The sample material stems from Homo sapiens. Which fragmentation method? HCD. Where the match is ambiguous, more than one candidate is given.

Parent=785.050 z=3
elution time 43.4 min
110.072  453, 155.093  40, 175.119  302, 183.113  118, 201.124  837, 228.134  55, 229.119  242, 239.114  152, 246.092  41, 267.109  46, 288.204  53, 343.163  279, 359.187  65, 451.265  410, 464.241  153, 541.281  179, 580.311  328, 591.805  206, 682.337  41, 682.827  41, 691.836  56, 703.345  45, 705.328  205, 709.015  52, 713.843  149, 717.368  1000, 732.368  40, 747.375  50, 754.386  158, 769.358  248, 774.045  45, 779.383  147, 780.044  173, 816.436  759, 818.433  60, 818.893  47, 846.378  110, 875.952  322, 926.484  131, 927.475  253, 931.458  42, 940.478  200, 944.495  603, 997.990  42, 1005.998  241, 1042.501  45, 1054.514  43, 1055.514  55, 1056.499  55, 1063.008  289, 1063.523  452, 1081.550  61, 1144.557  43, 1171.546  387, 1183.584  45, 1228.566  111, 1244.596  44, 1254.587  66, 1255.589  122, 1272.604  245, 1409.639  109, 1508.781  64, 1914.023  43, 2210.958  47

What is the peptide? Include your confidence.
DLNMESRPVETHQVHEYLR (prob. 99%)

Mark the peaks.
ion	m/z
y1	175.119
y2	288.204
y3	451.265
y4	580.311
y5	717.368
y5^2+	359.187
y6	816.436
y7	944.495
y8	1081.550
y8^2+	541.281
y9^2+	591.805
y12^2+	754.386
y14^2+	875.952
y15^2+	940.478
y16^2+	1005.998
y17^2+	1063.008
y17^3+	709.015
b2	229.119
b3	343.163
b7	846.378
b9	1042.501
b10	1171.546
b12	1409.639
b12^2+	705.328
b13^2+	769.358
b14^2+	818.893
y7-H2O	926.484
y7-NH3	927.475
y7-NH3^2+	464.241
y17-NH3^2+	1054.514
b11-H2O	1254.587
a2	201.124
parent-NH3^3+	779.383
internal-LN	228.134
internal-TH	239.114
internal-NM	246.092
internal-HE	267.109
immonium H	110.072